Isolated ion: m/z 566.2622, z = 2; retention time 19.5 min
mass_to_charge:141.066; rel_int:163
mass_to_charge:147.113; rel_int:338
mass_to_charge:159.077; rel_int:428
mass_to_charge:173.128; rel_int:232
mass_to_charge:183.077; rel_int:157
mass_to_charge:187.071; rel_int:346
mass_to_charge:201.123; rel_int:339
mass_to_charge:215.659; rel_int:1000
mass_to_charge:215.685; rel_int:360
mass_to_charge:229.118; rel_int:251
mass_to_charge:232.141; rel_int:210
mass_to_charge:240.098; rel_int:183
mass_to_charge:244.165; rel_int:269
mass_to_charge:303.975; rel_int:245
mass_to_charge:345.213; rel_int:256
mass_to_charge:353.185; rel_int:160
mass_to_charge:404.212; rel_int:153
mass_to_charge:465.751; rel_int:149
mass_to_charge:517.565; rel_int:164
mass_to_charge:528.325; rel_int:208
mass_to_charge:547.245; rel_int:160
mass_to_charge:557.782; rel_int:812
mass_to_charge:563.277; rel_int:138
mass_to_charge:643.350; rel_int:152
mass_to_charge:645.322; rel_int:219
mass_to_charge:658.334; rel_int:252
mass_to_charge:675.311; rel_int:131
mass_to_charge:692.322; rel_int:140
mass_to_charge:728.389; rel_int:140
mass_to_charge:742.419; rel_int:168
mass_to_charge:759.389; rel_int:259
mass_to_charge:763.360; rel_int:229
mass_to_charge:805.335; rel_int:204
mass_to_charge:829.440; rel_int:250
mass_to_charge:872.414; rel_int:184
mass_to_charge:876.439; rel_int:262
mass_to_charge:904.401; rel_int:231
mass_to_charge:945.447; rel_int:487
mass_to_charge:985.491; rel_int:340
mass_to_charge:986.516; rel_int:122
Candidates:
- GEGEDEAVTPK (prob. 0.99)
Formula: C46H74N12O21 | Calculated mass: 1130.5091 Da | Error: +0.6 ppm | Explained intensity: 23% | Measured neutral mass: 1130.510 Da | Order taken from the database: G1-E2, G3-E4, D5-V8
Matched peaks:
  147.113 y(1)
  159.077 a(2)
  187.071 b(2)
  244.165 y(2)
  345.213 y(3)
  759.389 y(7)
  945.447 y(9)

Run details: Organism(s): Bos taurus. The sample: material: hypothalamic arcuate nucleus. Proteolysis was carried out with trypsin. MS instrument: Q Exactive HF | fragmentation: HCD.